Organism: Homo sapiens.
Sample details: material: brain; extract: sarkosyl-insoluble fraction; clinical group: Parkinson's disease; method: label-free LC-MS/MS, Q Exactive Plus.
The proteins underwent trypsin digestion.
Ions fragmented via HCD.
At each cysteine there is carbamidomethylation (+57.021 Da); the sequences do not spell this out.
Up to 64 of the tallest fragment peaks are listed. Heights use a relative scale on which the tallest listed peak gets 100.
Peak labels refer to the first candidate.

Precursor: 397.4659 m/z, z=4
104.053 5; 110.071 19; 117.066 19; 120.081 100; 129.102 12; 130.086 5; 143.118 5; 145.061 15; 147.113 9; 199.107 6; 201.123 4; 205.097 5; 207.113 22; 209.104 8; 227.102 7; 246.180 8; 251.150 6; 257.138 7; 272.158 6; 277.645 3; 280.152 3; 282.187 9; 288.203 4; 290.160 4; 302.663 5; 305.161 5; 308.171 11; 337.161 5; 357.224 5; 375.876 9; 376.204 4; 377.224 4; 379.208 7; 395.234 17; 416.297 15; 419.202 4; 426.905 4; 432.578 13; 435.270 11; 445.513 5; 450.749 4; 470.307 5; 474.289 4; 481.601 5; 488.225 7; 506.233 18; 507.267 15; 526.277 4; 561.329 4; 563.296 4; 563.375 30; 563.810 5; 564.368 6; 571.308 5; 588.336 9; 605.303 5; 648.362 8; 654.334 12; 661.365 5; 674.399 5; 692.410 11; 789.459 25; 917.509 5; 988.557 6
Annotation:
| m/z | ion |
|---|---|
| 147.113 | y1 |
| 416.297 | y3 |
| 282.187 | y4^2+ |
| 692.410 | y5 |
| 789.459 | y6 |
| 395.234 | y6^2+ |
| 988.557 | y8 |
| 375.876 | y9^3+ |
| 648.362 | y11^2+ |
| 432.578 | y11^3+ |
| 481.601 | y12^3+ |
| 145.061 | b2 |
| 129.102 | y1-18 |
| 130.086 | y1-17 |
| 674.399 | y5-18 |
| 450.749 | y7-17^2+ |
| 117.066 | a2 |
| 199.107 | internal PE-28 |
| 205.097 | internal FG |
| 209.104 | internal HA |
| 227.102 | internal PE |
| 251.150 | internal LH |
| 308.171 | internal GLH |
| 337.161 | internal HAQ |
| 379.208 | internal GLHA |
| 110.071 | imm H |
| 120.081 | imm F |
Possible peptides:
1. GSFGLHAQPEFLRK, secure
Modified residues: none; Molecular formula: C73H111N21O19; Monoisotopic mass: 1585.8365 Da; Mass error: -1.3 ppm; Share of listed intensity explained: 58%; Protein: Membrane-associated phosphatidylinositol transfer protein 3 (PITPNM3, Q9BZ71); Position in protein: 906-919; Protein's organism: Homo sapiens; Neutral mass: 1585.834 Da; Order not shown by the fragments: G1-S2, G4-L5, A7-Q8, L12-R13
Probable co-eluting peptide: DRFSVNLDVK (3+), giving y2 246.180, b3 419.202, y4 474.289, b4 506.233, y5 588.336, b5 605.303